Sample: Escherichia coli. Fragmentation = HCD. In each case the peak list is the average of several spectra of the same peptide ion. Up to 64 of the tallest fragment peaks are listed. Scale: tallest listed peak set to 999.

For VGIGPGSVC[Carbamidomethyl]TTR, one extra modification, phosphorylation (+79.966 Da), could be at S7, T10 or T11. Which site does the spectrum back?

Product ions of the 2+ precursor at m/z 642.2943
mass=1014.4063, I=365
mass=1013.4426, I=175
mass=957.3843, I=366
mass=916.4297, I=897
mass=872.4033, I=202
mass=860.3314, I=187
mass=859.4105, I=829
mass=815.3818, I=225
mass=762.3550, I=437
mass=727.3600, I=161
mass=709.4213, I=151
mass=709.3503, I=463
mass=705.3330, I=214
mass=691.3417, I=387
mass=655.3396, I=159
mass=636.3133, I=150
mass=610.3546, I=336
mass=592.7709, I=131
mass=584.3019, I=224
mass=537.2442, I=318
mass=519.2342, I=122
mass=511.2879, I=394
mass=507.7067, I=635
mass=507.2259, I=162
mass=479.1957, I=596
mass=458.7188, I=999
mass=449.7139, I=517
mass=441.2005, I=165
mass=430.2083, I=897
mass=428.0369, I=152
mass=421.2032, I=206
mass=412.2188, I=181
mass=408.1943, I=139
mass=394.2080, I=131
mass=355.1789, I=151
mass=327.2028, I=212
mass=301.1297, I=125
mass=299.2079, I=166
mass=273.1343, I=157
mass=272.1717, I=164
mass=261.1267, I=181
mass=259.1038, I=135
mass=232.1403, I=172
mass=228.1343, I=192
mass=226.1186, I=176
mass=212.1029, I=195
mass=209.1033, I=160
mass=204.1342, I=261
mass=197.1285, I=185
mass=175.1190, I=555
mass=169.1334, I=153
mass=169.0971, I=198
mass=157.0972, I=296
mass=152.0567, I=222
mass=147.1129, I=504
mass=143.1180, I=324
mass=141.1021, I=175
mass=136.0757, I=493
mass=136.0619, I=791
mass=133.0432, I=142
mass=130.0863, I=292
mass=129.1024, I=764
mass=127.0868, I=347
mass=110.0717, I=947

S7 is the site: VGIGPGS[Phospho]VC[Carbamidomethyl]TTR. Compatible with y4 at 537.2442 and y5 at 636.3133: S7. Not compatible: T10. Putting the modification on S7 matches y4 at 537.2442 and y5 at 636.3133; putting it on T11 does not.

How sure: very likely, 95%
Labelled peaks: 129.1024 [a2]; 133.0432 [Imm-C(cam)]; 157.0972 [b2]; 175.1190 [y1]; 212.1029 [internal GPG]; 228.1343 [internal GIG]; 299.2079 [a4]; 327.2028 [b4]; 430.2083 [y8-98^2+]; 458.7188 [y9-98^2+]; 479.1957 [y8^2+]; 507.7067 [y9^2+]; 519.2342 [y4-18]; 537.2442 [y4]; 636.3133 [y5]; 705.3330 [y6-98]; 762.3550 [y7-98]; 859.4105 [y8-98]; 860.3314 [y7]; 916.4297 [y9-98]; 957.3843 [y8]; 1014.4063 [y9]